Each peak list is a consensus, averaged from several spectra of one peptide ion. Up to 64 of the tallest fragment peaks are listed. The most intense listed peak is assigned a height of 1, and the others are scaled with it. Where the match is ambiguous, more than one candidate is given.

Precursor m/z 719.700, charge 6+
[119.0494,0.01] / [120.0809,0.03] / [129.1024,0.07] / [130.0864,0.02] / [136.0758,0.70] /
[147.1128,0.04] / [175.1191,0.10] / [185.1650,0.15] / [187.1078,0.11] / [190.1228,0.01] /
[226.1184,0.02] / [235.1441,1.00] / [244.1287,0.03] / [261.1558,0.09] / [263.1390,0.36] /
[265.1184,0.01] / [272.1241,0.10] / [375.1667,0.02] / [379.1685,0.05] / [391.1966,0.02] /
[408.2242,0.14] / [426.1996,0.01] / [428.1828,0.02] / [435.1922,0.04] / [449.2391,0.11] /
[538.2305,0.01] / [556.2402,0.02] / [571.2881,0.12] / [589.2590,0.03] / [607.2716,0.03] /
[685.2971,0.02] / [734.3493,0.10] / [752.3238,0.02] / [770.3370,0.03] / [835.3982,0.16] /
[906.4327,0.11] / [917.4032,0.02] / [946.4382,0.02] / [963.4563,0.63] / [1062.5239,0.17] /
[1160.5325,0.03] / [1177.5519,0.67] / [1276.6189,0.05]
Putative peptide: FGLRPSLGYVLSKGKDIEGIGDEDLVN[Deamidated]YVDVGATYYFNK
Est. probability: 0.90
Not ruled out: none in contention
PTMs: deamidation on N27 | Chemical formula: C198H298N46O62 | Share of listed intensity explained: 85% | Backbone bonds with an ion: 11 of 38 | Order not fixed by the main ion series: F1-Y28
Identified fragments: [(120.0809, "imm F"), (129.1024, "y1-18"), (130.0864, "y1-17"), (136.0758, "imm Y"), (147.1128, "y1"), (235.1441, "YV-28 internal"), (244.1287, "y2-17"), (261.1558, "y2"), (263.1390, "YV internal"), (265.1184, "TY internal"), (272.1241, "DVG internal"), (391.1966, "y3-17"), (408.2242, "y3"), (428.1828, "TYY internal"), (571.2881, "y4"), (734.3493, "y5"), (835.3982, "y6"), (906.4327, "y7"), (946.4382, "y8-17"), (963.4563, "y8"), (1062.5239, "y9"), (1160.5325, "y10-17"), (1177.5519, "y10"), (1276.6189, "y11")]

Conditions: The sample originates from Escherichia coli. Fragmentation type: HCD.